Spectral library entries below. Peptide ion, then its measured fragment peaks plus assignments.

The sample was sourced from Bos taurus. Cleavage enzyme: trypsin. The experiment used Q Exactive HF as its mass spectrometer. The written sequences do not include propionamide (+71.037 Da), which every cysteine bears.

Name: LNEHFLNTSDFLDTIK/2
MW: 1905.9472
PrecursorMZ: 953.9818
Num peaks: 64
136.076 119
147.113 549 y1
178.134 102
213.160 129
218.151 95
228.134 106 b2
242.149 112
249.098 202 internal EH-H2O
260.197 260 y2
267.108 304 internal EH
285.134 288 internal HF
303.553 165
312.157 84
361.244 346 y3
381.150 171 internal NEH
392.124 97
414.172 110
449.215 140
466.242 323 a4
476.270 292 y4
494.236 660 b4
495.258 188
528.217 99 internal NEHF
551.330 153
586.272 151 b10²⁺
589.355 163 y5
596.286 109
613.308 399 a5
624.277 97 b5-NH3
641.305 803 b5
660.297 129
685.433 223
726.380 106
736.422 324 y6
754.382 549 b6
775.894 528 y13²⁺
840.412 106 y14²⁺
868.426 143 b7
902.932 102
938.485 257 y8
943.349 106
943.547 177
944.983 150 precursor-H2O²⁺
945.475 292 precursor-NH3²⁺
945.964 272
1039.524 441 y9
1124.568 100
1136.555 194 y10-NH3
1153.569 661 y10
1171.540 303 b10
1249.635 125 y11-NH3
1266.655 999 y11
1318.605 220 b11
1367.733 177
1368.700 128
1395.712 122 y12-H2O
1396.696 108 y12-NH3
1413.720 785 y12
1431.681 117 b12
1438.748 122
1509.807 135
1546.708 134 b13
1629.735 127 b14-H2O
1676.713 95
Confidence: very high, 99%